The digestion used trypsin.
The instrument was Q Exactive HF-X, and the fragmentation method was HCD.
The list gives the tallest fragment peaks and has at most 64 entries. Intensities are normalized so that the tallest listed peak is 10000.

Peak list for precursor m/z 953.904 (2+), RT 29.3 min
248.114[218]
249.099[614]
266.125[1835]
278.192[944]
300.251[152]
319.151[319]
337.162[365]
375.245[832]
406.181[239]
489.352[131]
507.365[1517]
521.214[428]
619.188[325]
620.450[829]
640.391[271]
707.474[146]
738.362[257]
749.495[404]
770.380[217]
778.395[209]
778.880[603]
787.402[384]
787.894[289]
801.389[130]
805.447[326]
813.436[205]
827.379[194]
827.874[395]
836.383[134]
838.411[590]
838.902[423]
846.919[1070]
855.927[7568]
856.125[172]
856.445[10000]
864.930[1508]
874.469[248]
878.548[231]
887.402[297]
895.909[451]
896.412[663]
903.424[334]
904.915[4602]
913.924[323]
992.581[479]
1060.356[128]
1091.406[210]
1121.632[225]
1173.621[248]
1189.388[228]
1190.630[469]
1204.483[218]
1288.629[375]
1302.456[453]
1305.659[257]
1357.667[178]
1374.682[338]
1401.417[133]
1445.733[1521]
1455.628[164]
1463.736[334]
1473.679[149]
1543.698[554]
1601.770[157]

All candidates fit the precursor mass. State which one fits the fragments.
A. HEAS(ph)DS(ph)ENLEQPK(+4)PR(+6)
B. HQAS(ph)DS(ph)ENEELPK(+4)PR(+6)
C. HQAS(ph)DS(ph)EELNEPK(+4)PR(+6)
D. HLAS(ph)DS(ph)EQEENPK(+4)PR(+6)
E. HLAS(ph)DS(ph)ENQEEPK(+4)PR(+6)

B
How many b and y ions match? 2 for A, 10 for B, 8 for C, 2 for D and 2 for E.

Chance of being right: 99%
Fragment annotation: 248.114: b2-H2O+, 249.099: b2-NH3+, 266.125: b2+, 278.192: y2+, 319.151: b3-H2O+, 337.162: b3+, 406.181: b4-H3PO4+, 489.352: y4-H2O+, 507.365: y4+, 521.214: b5-H3PO4+, 619.188: b5+, 620.450: y5+, 749.495: y6+, 836.383: y14-H3PO4++, 904.915: parent-H3PO4++, 992.581: y8+, 1121.632: y9+, 1189.388: b10-H3PO4+, 1288.629: y10+, 1302.456: b11-H3PO4+, 1305.659: y11-H3PO4+, 1543.698: y13-H3PO4+